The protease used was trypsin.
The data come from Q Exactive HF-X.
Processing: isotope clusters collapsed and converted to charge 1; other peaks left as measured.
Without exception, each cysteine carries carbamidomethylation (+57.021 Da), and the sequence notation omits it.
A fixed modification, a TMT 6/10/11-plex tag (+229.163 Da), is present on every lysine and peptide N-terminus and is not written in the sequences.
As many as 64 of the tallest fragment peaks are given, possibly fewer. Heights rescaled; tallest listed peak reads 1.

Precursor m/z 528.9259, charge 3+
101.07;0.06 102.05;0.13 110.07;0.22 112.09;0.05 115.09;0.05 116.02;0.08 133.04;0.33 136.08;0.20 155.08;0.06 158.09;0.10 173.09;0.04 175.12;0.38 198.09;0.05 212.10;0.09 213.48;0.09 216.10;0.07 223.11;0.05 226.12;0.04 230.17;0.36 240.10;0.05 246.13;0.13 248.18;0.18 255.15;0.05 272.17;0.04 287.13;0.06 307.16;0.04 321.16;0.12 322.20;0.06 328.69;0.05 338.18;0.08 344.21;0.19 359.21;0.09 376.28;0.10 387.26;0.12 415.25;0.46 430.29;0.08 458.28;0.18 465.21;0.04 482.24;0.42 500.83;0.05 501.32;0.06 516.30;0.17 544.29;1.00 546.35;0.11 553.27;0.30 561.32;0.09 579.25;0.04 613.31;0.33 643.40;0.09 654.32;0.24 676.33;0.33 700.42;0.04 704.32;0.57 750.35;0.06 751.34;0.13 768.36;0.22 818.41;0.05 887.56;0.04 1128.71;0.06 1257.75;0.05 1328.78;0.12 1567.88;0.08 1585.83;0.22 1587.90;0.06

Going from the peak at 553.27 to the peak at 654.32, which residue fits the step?
It works out to 101.05, which fits threonine (T) (residue mass 101.05).

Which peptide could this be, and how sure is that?
NAECINTAGSYR, 0.99

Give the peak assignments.
102.05 -> immonium E, 112.09 -> immonium R-NH3, 133.04 -> immonium C(cam), 136.08 -> immonium Y, 155.08 -> internal TA-H2O, 158.09 -> y1-NH3, 173.09 -> internal TA, 175.12 -> y1, 198.09 -> internal NT-H2O, 216.10 -> internal NT, 230.17 -> cleaved tag, 321.16 -> y2-NH3, 338.18 -> y2, 344.21 -> b1, 387.26 -> a2, 415.25 -> b2, 465.21 -> y4-NH3, 482.24 -> y4, 516.30 -> a3, 544.29 -> b3, 553.27 -> y5, 654.32 -> y6, 676.33 -> a4, 704.32 -> b4, 750.35 -> y7-H2O, 751.34 -> y7-NH3, 768.36 -> y7

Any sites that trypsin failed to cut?
None present.

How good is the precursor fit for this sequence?
Calculation gives m/z 528.9261, hence an error of -0.4 ppm.

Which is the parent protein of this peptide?
Fibrillin-1 (FBN1, P35555), residues 1821 to 1832.